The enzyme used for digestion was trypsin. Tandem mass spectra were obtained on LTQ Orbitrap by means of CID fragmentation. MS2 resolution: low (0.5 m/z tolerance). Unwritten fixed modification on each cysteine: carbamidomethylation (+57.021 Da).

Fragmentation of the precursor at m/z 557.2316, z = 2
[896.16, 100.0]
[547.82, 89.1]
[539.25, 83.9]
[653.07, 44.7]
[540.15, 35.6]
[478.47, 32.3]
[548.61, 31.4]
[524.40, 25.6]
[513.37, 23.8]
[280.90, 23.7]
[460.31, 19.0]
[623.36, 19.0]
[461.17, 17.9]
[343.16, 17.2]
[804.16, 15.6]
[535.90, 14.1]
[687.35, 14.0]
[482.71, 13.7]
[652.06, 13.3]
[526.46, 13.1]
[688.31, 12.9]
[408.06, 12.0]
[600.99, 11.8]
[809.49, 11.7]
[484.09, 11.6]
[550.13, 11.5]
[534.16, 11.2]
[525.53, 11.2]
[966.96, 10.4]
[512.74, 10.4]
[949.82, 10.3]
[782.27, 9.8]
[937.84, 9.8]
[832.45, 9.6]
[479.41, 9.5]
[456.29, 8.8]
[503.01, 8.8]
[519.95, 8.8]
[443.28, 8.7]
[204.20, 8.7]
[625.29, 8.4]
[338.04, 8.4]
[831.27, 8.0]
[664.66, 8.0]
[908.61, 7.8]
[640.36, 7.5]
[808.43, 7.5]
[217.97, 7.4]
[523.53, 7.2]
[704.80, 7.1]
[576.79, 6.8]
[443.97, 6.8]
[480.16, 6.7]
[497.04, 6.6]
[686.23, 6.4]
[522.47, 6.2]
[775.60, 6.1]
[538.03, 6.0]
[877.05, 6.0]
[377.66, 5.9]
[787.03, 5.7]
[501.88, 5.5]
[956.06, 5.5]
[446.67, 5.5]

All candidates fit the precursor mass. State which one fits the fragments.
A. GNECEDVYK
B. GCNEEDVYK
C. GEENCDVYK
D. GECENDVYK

B - GCNEEDVYK. Per candidate, the matched b and y ions number 6 for A, 9 for B, 4 for C and 4 for D.

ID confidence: 99%
Explained peaks:
y4: 524.40
y5: 653.07
y6: 782.27
y7: 896.16
b2: 217.97
b7: 804.16
b4-17: 443.97
b7-17: 787.03
precursor-18^2+: 547.82
y4 M+1: 525.53